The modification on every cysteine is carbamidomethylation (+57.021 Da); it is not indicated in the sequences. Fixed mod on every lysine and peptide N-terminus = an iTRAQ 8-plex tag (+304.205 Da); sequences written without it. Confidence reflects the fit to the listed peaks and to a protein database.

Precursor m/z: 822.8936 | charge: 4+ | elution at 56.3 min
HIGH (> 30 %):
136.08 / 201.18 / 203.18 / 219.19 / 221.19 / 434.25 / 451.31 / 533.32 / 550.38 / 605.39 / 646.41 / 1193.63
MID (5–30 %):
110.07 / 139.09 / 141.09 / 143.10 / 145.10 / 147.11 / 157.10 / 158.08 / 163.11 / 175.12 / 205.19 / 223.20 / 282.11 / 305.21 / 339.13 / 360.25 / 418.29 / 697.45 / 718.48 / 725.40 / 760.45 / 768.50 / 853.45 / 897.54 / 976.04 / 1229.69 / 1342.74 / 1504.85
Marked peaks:
ion	m/z
imm(H)	110.07
b1	434.25
y1	451.31
b2	533.32
y3	605.39
b3	646.41
y4	718.48
b4	760.45
ID: EVINSEDGSDCGGTDVEFAHM(ox)LPGK
Confidence: very likely
Modified residues: oxidation on M21; Monoisotopic mass: 3287.5536 Da; Precursor error: -2.5 ppm; Bond coverage: 7 of 24; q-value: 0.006; Precursor neutral mass: 3287.545 Da

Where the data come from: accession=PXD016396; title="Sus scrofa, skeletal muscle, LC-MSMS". The specimen is from Sus scrofa domesticus. The proteins were cleaved with trypsin. Setup: Orbitrap Fusion, HCD.